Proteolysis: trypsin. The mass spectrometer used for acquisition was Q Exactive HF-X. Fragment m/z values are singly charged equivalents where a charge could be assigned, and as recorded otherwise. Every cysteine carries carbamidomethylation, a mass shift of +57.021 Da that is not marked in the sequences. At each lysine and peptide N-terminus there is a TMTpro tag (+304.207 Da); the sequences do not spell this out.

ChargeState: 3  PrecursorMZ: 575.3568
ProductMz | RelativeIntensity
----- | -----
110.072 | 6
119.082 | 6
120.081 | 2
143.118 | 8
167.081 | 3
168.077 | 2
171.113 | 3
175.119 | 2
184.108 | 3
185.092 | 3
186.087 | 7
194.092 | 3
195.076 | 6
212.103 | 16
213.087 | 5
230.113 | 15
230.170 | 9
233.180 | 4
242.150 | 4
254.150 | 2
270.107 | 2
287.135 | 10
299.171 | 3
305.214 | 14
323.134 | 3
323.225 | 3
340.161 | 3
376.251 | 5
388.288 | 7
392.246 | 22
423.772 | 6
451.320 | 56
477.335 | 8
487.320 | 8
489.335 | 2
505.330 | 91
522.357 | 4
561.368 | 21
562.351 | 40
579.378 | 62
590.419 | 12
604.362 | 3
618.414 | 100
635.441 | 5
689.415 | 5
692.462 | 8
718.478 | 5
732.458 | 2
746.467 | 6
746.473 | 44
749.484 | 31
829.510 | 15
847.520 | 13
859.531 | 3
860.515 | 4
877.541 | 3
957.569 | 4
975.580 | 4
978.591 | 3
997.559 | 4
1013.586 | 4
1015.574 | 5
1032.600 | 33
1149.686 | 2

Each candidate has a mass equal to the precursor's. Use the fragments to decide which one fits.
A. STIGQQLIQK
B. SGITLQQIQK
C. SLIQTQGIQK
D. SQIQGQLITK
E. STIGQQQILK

Candidate C. Number of matched b and y ions: 5 for A, 6 for B, 13 for C, 2 for D and 2 for E.

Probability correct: 99%
Peak identities: y1 451.320, y2 579.378, y3 692.462, y4 749.484, y5 877.541, y6 978.591, b1 392.246, b2 505.330, b3 618.414, b4 746.473, b5 847.520, b6 975.580, b7 1032.600, y2-H2O 561.368, y2-NH3 562.351, y4-NH3 732.458, y5-NH3 860.515, b2-H2O 487.320, b5-H2O 829.510, b6-H2O 957.569, b7-NH3 1015.574, a2 477.335, a3 590.419, a4 718.478, int GI-CO 143.118, int GI 171.113, int QG 186.087, int QT-H2O 212.103, int QT 230.113, int IQ 242.150, int TQG 287.135, int QGI 299.171, intact tag 305.214